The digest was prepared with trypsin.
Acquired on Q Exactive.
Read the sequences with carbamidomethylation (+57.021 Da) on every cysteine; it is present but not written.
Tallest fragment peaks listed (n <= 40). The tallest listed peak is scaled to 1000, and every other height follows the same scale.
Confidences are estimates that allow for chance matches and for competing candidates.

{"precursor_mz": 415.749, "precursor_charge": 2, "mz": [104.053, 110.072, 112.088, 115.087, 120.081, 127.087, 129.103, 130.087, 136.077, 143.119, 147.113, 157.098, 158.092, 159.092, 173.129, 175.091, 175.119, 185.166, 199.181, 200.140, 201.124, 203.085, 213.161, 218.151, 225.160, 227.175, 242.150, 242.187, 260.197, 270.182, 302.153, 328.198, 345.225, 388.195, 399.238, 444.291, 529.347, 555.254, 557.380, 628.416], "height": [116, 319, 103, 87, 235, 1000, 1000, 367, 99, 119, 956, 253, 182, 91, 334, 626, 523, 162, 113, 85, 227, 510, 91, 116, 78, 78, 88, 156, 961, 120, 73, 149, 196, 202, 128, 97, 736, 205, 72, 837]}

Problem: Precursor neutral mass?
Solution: 829.483 Da = 2 × (m/z − 1.00728).

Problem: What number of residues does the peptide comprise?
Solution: A total of 8 residues.

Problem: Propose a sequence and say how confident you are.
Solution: AMVLAGIR
Posterior probability: 98%

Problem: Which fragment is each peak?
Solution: y1 175.119, y3 345.225, y5 529.347, y6 628.416, b2 203.085, b3 302.153, y1-NH3 158.092, y3-NH3 328.198, y4-NH3 399.238, a2 175.091, int. LAG 242.150, immonium M 104.053, immonium R-NH3 112.088

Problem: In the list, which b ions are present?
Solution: b2 and b3.

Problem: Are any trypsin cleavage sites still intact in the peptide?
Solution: There are none.

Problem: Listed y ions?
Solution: y1, y3, y5 and y6.

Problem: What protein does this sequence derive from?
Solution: Elongator complex protein 1 (NCU01486, V5INF5), residues 709 to 716.